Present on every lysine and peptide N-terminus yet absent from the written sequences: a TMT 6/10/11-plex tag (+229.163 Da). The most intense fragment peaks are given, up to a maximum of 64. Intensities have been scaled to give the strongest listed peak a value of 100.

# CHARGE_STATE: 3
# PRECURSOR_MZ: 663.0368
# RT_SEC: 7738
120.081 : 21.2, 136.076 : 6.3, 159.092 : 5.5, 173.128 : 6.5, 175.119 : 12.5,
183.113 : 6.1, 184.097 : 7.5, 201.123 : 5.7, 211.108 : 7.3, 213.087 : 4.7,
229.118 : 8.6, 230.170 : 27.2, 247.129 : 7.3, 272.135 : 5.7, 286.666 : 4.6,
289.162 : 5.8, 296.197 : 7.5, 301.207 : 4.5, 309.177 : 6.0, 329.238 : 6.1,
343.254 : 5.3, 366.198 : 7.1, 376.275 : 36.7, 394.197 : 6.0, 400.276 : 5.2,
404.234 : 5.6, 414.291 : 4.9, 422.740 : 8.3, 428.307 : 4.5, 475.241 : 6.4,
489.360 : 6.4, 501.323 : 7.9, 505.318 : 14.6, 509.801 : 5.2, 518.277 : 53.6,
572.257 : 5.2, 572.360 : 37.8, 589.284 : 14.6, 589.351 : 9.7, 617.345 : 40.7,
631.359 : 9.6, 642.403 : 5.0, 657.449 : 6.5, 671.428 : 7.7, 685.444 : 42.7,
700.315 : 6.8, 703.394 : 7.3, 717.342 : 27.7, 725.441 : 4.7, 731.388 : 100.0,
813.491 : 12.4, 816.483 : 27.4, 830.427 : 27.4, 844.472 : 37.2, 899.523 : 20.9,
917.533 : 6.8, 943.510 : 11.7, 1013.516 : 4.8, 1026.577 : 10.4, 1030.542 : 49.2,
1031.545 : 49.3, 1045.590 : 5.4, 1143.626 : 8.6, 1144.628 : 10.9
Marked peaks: y1 at 175.119, y2 at 289.162, y3 at 475.241, y4 at 589.284, y5 at 717.342, y6 at 830.427, y7 at 943.510, y8 at 1030.542, y9 at 1143.626, b2 at 404.234, b3 at 518.277, b4 at 617.345, b5 at 731.388, b6 at 844.472, y2-NH3 at 272.135, y4-NH3 at 572.257, y5-NH3 at 700.315, y8-NH3 at 1013.516, b8-H2O at 1026.577, a4 at 589.351, a5 at 703.394, a6 at 816.483, IS-CO internal at 173.128, IS-H2O internal at 183.113, IS internal at 201.123, immonium W at 159.092, cleaved tag at 230.170, y8 M+1 at 1031.545, y9 M+1 at 1144.628
Top candidate: SSNVNLISLIQNWNR, secure
Molecular formula: C84[13C]4H144N25[15N]O26 | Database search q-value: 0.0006 | From protein: PAN2-PAN3 deadenylation complex catalytic subunit PAN2 (PAN2, A1Z7K9) | Organism: Drosophila melanogaster | Precursor neutral mass: 1986.089 Da

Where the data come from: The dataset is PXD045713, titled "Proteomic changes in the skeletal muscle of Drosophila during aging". Organism(s): Drosophila melanogaster. The sample: run type: fraction series; strain: w1118; material: thorax (skeletal muscle), male; mixed conditions: age 1 week and 8 weeks; fraction: 15. Protease for the digest: trypsin. MS2 spectra: HCD, acquired on Orbitrap Fusion.